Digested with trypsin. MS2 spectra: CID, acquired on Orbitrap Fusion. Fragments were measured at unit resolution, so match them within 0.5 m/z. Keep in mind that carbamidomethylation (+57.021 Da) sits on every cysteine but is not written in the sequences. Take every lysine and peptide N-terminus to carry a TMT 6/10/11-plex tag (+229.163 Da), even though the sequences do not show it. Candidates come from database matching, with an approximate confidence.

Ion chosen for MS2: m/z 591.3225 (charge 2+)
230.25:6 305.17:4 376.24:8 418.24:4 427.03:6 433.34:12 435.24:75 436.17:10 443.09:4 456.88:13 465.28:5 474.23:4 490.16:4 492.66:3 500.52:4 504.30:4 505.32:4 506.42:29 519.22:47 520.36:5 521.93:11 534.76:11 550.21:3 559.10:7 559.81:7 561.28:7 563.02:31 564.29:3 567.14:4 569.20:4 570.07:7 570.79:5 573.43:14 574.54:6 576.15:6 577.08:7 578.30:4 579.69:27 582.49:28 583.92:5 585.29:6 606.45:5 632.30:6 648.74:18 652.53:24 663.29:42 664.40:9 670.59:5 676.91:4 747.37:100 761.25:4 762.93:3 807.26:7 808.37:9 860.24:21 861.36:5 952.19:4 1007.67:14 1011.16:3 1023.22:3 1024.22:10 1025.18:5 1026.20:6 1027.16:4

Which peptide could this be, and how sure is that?
SSDLDLFR (almost certain)

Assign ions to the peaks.
747.37 -> b5, 435.24 -> y3, 519.22 -> b3, 663.29 -> y5, 582.49 -> parent-H2O++, 433.34 -> y7++, 436.17 -> y3 isotope, 664.40 -> y5 isotope, 376.24 -> a2, 632.30 -> b4, 520.36 -> b3 isotope, 305.17 -> y2-NH3, 418.24 -> y3-NH3, 550.21 -> y4

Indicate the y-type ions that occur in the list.
y3, y4, y5 and y7.

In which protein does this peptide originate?
DnaJ homolog subfamily C member 14 (DNAJC14, Q6Y2X3), residues 281 to 288.